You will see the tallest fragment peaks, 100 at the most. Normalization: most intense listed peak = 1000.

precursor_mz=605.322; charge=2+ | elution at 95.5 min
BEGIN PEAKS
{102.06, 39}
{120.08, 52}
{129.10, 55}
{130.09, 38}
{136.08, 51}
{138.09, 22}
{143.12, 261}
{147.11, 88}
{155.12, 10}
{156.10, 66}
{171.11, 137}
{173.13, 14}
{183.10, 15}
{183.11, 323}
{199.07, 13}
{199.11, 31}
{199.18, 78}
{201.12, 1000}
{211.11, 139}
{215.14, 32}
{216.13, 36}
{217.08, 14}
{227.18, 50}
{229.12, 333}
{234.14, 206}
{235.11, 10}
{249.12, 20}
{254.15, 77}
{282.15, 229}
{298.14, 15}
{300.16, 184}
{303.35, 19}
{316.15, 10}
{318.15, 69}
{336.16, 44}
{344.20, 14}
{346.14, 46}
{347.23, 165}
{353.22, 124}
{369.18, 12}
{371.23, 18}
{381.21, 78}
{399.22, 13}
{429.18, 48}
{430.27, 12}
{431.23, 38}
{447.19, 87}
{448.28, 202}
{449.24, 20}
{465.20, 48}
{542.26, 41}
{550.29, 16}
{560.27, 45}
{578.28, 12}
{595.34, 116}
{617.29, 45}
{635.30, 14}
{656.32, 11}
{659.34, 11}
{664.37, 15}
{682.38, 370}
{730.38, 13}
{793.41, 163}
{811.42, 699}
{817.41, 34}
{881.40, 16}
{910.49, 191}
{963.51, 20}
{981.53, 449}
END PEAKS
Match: EVAVESFTLSK
Assignment confidence: 99%
Elemental formula: C54H88N12O19
Theoretical neutral mass: 1208.6289 Da
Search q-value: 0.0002
Protein: Aspartate amino transferase (NAMH_0469, B9L8C9)
Protein positions: 235-245
Neutral mass: 1208.629 Da
Stretches of unproven order: E1-V2
Interpreted peaks:
147.11  y1
234.14  y2
347.23  y3
448.28  y4
595.34  y5
682.38  y6
811.42  y7
910.49  y8
981.53  y9
229.12  b2
300.16  b3
399.22  b4
129.10  y1-H2O
130.09  y1-NH3
216.13  y2-H2O
430.27  y4-H2O
664.37  y6-H2O
793.41  y7-H2O
963.51  y9-H2O
211.11  b2-H2O
282.15  b3-H2O
381.21  b4-H2O
102.06  a1
201.12  a2
371.23  a4
143.12  internal-VA-CO
171.11  internal-VA
199.07  internal-ES-H2O
215.14  internal-TL
217.08  internal-ES
235.11  internal-SF
249.12  internal-FT
298.14  internal-VES-H2O
316.15  internal-VES
318.15  internal-SFT-H2O
336.16  internal-SFT
449.24  internal-SFTL
465.20  internal-ESFT
120.08  immonium F

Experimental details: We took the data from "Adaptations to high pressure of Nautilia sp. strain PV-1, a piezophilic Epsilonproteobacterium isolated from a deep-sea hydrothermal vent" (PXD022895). Sampled organism(s): Nautilia sp. PV-1. Sample details: strain: PV-1; material: cells; genome: NZ_CP026530. The digesting enzyme was trypsin. MS/MS acquired on Q Exactive HF.